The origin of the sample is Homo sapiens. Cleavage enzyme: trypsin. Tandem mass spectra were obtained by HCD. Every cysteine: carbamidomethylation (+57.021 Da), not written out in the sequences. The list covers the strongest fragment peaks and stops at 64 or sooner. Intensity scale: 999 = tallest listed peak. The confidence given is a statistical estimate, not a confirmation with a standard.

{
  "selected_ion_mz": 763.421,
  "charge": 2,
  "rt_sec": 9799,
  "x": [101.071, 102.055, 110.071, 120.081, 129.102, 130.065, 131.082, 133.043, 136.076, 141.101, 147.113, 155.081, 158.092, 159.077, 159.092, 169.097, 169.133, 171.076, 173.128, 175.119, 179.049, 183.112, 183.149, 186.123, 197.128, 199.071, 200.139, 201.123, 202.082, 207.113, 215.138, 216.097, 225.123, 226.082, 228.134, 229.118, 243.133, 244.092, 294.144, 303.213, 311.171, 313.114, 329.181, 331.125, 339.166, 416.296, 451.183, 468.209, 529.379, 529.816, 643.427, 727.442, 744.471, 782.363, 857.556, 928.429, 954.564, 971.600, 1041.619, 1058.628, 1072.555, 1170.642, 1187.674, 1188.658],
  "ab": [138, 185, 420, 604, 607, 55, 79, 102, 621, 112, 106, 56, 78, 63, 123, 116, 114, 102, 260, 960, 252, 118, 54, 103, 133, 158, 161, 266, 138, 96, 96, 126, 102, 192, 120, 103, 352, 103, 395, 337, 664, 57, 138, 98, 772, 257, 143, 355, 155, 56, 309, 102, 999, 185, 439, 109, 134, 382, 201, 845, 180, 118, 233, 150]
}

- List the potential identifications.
  (-17.03)-QNLESNLTNLIKR
Conf.: 99%

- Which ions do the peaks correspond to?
  175.119 is y1, 303.213 is y2, 416.296 is y3, 529.379 is y4, 643.427 is y5, 744.471 is y6, 857.556 is y7, 971.600 is y8, 1058.628 is y9, 529.816 is y9 2+, 1187.674 is y10, 226.082 is b2, 339.166 is b3, 468.209 is b4, 782.363 is b7, 158.092 is y1-NH3, 727.442 is y6-NH3, 954.564 is y8-NH3, 1170.642 is y10-NH3, 451.183 is b4-NH3, 311.171 is a3, 197.128 is internal LT-H2O, 200.139 is internal NL-CO, 202.082 is internal SN, 215.138 is internal LT, 216.097 is internal TN, 225.123 is internal LE-H2O, 228.134 is internal NL, 243.133 is internal LE, 313.114 is internal ESN-H2O, 329.181 is internal NLT, 331.125 is internal ESN, 101.071 is imm. Q, 102.055 is imm. E

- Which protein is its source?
  E3 ubiquitin-protein ligase Midline-1 (MID1, O15344), residues 221 to 233.

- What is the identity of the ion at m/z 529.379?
  It is y4 at m/z 529.379: the last 4 residues (LIKR), charge 1+.

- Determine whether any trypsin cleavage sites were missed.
  1 found, after K12.